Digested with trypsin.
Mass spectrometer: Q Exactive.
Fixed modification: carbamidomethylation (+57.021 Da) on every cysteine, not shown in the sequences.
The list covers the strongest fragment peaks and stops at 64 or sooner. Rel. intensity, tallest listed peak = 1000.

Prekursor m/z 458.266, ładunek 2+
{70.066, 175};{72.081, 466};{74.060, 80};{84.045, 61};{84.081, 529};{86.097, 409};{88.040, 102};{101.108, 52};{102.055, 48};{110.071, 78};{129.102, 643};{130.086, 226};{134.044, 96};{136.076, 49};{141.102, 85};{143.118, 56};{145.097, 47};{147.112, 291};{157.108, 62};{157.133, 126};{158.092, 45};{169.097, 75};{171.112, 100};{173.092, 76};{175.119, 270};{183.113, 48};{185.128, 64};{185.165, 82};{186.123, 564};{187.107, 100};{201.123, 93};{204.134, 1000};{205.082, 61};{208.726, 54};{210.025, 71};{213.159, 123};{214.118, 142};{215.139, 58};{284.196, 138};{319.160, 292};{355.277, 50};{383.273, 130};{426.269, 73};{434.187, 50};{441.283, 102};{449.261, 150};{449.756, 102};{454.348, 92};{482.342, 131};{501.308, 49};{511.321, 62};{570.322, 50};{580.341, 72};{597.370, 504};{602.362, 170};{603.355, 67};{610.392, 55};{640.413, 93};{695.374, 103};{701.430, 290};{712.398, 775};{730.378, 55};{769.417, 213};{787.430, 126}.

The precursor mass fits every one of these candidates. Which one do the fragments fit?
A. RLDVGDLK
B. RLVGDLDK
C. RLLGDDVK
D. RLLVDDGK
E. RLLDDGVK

D: RLLVDDGK.

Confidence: very high
Fragment annotation: {"y1": 147.112, "y2": 204.134, "y3": 319.160, "y4": 434.187, "b3": 383.273, "b4": 482.342, "b5": 597.370, "b6": 712.398, "b7": 769.417, "y1-H2O": 129.102, "y1-NH3": 130.086, "y2-H2O": 186.123, "y2-NH3": 187.107, "b5-NH3": 580.341, "b6-NH3": 695.374, "a3": 355.277, "a4": 454.348, "parent-H2O++": 449.261, "parent-NH3++": 449.756, "int. LV-CO": 185.165, "int. LV": 213.159, "V immonium": 72.081, "K-NH3 immonium": 84.081, "L/I immonium": 86.097, "D immonium": 88.040, "K immonium": 101.108}